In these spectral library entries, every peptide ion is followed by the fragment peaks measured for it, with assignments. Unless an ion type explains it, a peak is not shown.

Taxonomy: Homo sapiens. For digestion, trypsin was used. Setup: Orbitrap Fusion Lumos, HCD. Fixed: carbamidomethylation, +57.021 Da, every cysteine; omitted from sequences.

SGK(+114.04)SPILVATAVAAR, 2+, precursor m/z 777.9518
<peaks>
317.192 4 = y3+
330.176 6 = K(+114.04)S internal
369.186 4 = b3-H2O+
387.199 31 = b3+
456.220 11 = b4-H2O+
474.230 32 = b4+
487.299 4 = y5+
541.343 2 = y11++
588.348 6 = y6+
659.384 20 = y7+
684.367 4 = b6+
758.452 21 = y8+
768.942 3 = precursor-H2O++
769.445 6 = precursor-NH3++
797.455 4 = b7+
871.534 21 = y9+
878.515 2 = b8-H2O+
896.521 4 = b8+
984.630 6 = y10+
1081.672 100 = y11+
1168.703 51 = y12+
</peaks>
Probability correct: 0.99

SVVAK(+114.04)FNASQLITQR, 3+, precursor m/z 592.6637
<peaks>
159.112 100 = a2+
171.113 6 = VA internal
175.118 10 = y1+
187.107 48 = b2+
286.178 13 = b3+
370.724 8 = y6-H2O++
390.212 8 = K(+114.04)F internal
404.226 39 = y3+
413.251 18 = VAK(+114.04) internal
461.251 7 = AK(+114.04)F internal
517.310 45 = y4+
630.395 42 = y5+
710.388 19 = y11++
745.903 12 = y12++
758.451 24 = y6+
795.442 13 = y13++
845.486 34 = y7+
916.518 16 = y8+
1030.563 33 = y9+
1177.631 51 = y10+
</peaks>
Probability correct: 0.99